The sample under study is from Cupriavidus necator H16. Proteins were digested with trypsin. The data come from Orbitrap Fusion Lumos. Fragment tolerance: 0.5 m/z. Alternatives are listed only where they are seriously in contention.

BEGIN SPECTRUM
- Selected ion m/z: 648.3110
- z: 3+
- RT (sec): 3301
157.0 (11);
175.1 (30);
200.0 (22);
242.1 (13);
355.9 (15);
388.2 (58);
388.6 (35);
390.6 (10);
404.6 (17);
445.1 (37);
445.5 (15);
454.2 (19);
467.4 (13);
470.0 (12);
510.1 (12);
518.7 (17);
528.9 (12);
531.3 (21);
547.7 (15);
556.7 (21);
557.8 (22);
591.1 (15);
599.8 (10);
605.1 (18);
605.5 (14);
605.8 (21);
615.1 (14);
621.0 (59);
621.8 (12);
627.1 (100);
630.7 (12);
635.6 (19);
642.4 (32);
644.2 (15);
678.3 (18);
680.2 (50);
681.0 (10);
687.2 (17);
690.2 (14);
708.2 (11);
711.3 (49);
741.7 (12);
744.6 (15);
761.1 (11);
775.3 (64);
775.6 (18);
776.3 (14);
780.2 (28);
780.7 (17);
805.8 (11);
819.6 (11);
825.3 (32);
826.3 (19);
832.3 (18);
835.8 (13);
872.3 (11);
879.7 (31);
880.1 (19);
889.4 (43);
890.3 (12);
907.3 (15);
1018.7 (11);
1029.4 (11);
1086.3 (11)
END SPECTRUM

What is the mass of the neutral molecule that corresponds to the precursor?
The expression (m/z − 1.00728) × 3 evaluates to 1941.911 Da.

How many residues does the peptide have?
It contains 17 residues.

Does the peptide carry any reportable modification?
Yes, list oxidation on M10 and oxidation on M13.

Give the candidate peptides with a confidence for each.
EGMKYVAAGM(+15.99)NPM(+15.99)DLKR
Match confidence: almost certain, 99%

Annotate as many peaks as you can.
175.1 (y1), 531.3 (y4), 678.3 (y5), 775.3 (y6), 388.2 (y6++), 889.4 (y7), 605.5 (y16+++), 708.2 (b6), 454.2 (b9++), 157.0 (y1-H2O), 872.3 (y7-NH3), 591.1 (b5-H2O), 690.2 (b6-H2O), 445.1 (y7++ or b9-H2O++), 518.7 (y8++ or b10-H2O++), 907.3 (b9 or y16++), 642.4 (precursor-H2O+++), 890.3 (y7 13C)